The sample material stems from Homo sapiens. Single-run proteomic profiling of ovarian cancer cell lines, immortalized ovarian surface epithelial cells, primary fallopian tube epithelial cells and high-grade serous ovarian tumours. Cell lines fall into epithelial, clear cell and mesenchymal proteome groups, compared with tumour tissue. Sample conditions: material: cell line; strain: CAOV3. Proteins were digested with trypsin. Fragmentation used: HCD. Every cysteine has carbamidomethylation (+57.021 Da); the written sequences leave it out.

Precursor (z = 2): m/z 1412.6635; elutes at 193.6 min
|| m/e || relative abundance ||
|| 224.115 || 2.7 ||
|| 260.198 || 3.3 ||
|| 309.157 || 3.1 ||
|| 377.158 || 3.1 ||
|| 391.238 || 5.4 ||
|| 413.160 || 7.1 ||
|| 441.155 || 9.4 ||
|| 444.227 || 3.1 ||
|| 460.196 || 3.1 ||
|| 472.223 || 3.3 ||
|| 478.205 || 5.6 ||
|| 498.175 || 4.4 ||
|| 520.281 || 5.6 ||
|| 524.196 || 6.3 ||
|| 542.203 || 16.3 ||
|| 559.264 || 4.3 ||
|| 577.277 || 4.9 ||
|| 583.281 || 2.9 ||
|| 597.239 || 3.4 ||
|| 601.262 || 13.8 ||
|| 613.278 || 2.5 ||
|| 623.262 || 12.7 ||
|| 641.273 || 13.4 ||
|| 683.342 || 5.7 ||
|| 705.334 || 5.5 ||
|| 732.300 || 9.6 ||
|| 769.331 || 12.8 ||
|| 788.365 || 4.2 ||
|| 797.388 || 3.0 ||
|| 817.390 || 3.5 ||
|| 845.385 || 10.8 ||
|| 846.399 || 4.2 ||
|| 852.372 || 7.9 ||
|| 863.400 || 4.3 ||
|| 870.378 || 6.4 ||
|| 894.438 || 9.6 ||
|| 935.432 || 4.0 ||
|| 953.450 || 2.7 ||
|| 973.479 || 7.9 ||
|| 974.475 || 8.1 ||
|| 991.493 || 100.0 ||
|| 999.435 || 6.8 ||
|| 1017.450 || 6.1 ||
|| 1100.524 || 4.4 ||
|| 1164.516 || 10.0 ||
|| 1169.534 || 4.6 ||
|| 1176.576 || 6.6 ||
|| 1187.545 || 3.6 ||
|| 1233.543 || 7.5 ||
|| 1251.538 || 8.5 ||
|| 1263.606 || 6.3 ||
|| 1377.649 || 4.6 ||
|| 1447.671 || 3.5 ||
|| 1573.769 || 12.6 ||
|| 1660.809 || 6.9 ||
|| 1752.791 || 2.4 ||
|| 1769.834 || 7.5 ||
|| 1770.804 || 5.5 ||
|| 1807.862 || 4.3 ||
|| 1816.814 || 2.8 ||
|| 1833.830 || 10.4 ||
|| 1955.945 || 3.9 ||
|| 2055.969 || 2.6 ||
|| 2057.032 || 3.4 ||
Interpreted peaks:
| m/z | ion |
|---|---|
| 260.198 | y2 |
| 391.238 | y3 |
| 520.281 | y4 |
| 683.342 | y5 |
| 797.388 | y6 |
| 894.438 | y7 |
| 991.493 | y8 |
| 1176.576 | y10 |
| 1263.606 | y11 |
| 1377.649 | y12 |
| 1573.769 | y14 |
| 1660.809 | y15 |
| 1807.862 | y16 |
| 441.155 | b3 |
| 542.203 | b4 |
| 641.273 | b5 |
| 769.331 | b6 |
| 870.378 | b7 |
| 1017.450 | b8 |
| 1164.516 | b9 |
| 1251.538 | b10 |
| 1447.671 | b12 |
| 1833.830 | b16 |
| 973.479 | y8-18 |
| 974.475 | y8-17 |
| 377.158 | b3-64 |
| 478.205 | b4-64 |
| 524.196 | b4-18 |
| 577.277 | b5-64 |
| 623.262 | b5-18 |
| 705.334 | b6-64 |
| 852.372 | b7-18 |
| 953.450 | b8-64 |
| 999.435 | b8-18 |
| 1100.524 | b9-64 |
| 1187.545 | b10-64 |
| 1233.543 | b10-18 |
| 1769.834 | b16-64 |
| 1816.814 | b16-17 |
| 413.160 | a3 |
| 613.278 | a5 |
| 309.157 | PPN internal |
| 472.223 | PPNY internal |
| 583.281 | PVNSGQ internal |
| 601.262 | PPNYE internal |
| 732.300 | PPNYEM internal |
Call: [Acetyl]-M[Oxidation]NHTVQTFFSPVNSGQPPNYEMLK 0.99
Precursor mass error: +4.5 ppm | Measured neutral mass: 2823.312 Da | Order not shown by the fragments: M1-H3, P11-V12, G15-Q16, L23-K24